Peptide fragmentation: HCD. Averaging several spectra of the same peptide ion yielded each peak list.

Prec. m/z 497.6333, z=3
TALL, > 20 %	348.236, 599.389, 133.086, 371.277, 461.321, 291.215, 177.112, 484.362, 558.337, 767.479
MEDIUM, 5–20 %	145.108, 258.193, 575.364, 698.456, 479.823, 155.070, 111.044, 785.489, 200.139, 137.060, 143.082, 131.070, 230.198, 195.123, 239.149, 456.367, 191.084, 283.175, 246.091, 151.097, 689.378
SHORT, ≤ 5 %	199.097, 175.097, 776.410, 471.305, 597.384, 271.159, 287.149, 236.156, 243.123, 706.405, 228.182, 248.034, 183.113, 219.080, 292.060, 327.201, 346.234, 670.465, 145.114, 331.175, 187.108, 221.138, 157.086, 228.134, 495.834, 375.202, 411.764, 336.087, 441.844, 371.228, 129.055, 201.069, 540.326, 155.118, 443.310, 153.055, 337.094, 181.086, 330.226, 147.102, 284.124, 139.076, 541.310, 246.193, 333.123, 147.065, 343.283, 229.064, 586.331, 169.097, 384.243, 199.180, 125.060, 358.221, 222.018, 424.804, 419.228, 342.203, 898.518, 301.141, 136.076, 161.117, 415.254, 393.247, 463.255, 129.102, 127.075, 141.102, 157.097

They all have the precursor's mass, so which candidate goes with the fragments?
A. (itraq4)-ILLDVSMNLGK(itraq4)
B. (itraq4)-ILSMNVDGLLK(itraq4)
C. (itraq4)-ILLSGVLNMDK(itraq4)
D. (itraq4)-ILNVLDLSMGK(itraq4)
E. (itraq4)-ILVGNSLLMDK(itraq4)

Answer: A
For the b and y ions, the match counts are 11 for A, 3 for B, 4 for C, 4 for D and 3 for E.

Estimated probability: 99%
Peak identities: 145.108: cleaved tag, 169.097: int VS-H2O, 187.108: int VS, 191.084: int SM-CO, 200.139: int NL-CO, 201.069: int SM-H2O, 219.080: int SM, 228.134: int NL, 230.198: a_1, 246.091: int MN, 258.193: b_1, 291.215: y_1, 330.226: y_2-H2O, 333.123: int SMN, 342.203: int LLD, 343.283: a_2, 348.236: y_2, 371.277: b_2, 443.310: y_3-H2O, 456.367: a_3, 461.321: y_3, 484.362: b_3, 558.337: y_4-NH3, 575.364: y_4, 599.389: b_4, 670.465: a_5, 689.378: y_5-NH3, 698.456: b_5, 706.405: y_5, 767.479: b_6-H2O, 776.410: y_6-NH3, 785.489: b_6, 898.518: b_7-H2O